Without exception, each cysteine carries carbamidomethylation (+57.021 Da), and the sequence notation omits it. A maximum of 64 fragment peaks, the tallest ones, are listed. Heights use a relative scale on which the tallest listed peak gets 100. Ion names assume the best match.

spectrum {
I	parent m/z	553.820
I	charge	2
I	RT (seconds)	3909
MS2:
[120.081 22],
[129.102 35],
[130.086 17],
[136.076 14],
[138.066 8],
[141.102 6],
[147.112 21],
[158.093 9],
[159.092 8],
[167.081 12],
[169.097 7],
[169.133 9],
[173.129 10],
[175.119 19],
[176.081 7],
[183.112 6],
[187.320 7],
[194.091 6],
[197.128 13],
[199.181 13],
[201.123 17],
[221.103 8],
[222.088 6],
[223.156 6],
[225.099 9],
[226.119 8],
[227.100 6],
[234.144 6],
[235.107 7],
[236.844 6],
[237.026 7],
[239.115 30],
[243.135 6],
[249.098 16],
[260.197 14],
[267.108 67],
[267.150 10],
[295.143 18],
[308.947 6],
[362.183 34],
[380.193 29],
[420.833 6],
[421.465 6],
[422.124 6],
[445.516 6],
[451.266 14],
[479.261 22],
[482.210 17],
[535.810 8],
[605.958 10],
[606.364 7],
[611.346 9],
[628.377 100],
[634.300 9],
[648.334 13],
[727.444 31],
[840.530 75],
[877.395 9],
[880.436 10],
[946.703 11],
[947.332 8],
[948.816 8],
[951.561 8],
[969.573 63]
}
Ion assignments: y1+ +R at 175.12; y5+ at 628.38; y6+ +V at 727.44; y7+ +I at 840.53; y8+ +E at 969.57; b2+ +HE at 267.11; b3+ +I at 380.19; b4+ +V at 479.26; y1-NH3+ at 158.09; y5-NH3+ at 611.35; y8-H2O+ at 951.56; b2-H2O+ at 249.10; b3-H2O+ at 362.18; a2+ at 239.12; a4+ at 451.27; int(VP-CO) at 169.13; int(VP) at 197.13; int(EI) at 243.14
Plausible peptides:
1. HEIVPKDIR (confidence 85%)
Share of listed intensity explained: 54%; Backbone bonds with an ion: 5 of 8

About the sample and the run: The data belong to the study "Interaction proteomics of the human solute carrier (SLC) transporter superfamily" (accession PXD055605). organism=Homo sapiens. Experimental condition: strain: HEK 293 Jump In T-REx; material: cells; genotype: overexpression of strep-HA-tagged SLC15A3; treatment: doxycycline induction; dose: 1 µg/mL doxycycline; time: 24 h induction; medium: high-glucose DMEM with 10% FBS; extract: StrepTactin affinity purification. The proteins underwent trypsin digestion. Setup: Q Exactive, HCD.